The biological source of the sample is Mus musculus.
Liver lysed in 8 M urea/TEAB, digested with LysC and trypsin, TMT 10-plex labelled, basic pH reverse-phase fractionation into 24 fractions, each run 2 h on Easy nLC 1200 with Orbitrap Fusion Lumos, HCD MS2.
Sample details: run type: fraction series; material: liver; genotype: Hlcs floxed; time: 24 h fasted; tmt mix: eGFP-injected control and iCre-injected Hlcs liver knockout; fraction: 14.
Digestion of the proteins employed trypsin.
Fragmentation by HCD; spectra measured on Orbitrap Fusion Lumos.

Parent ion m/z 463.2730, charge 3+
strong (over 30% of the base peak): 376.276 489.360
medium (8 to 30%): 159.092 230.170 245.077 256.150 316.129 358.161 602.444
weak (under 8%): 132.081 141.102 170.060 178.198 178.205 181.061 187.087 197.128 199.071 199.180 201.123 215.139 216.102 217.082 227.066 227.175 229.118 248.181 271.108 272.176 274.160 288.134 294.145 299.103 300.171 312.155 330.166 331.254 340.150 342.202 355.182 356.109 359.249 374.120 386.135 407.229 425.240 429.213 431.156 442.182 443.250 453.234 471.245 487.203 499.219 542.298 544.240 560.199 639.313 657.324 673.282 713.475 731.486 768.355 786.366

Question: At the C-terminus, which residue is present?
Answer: K (lysine).

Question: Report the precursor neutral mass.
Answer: The expression (m/z − 1.00728) × 3 evaluates to 1386.797 Da.

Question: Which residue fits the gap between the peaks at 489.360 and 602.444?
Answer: The distance between the peaks is 113.084, which fits the residue mass of leucine or isoleucine (L/I), 113.084.

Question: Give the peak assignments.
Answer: 489.360 y2, 376.276 y1, 245.077 b2, 358.161 b3, 159.092 immonium W, 602.444 y3, 230.170 tag ion, 316.129 internal WE, 340.150 b3-H2O, 227.066 b2-H2O, 731.486 y4, 639.313 b5-H2O, 300.171 internal IW, 199.180 internal LI-CO, 429.213 internal IWE, 713.475 y4-H2O, 786.366 b6, 657.324 b5, 272.176 internal IW-CO, 288.134 internal WE-CO, 453.234 b4-H2O, 471.245 b4, 359.249 y1-NH3, 443.250 a4, 201.123 internal DL-CO, 229.118 internal DL, 217.082 a2, 342.202 internal DLI, 768.355 b6-H2O, 542.298 internal LIWE, 330.166 a3, 227.175 internal LI

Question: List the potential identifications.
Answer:
#1 EDLIWEILK[TMT6plex] | confident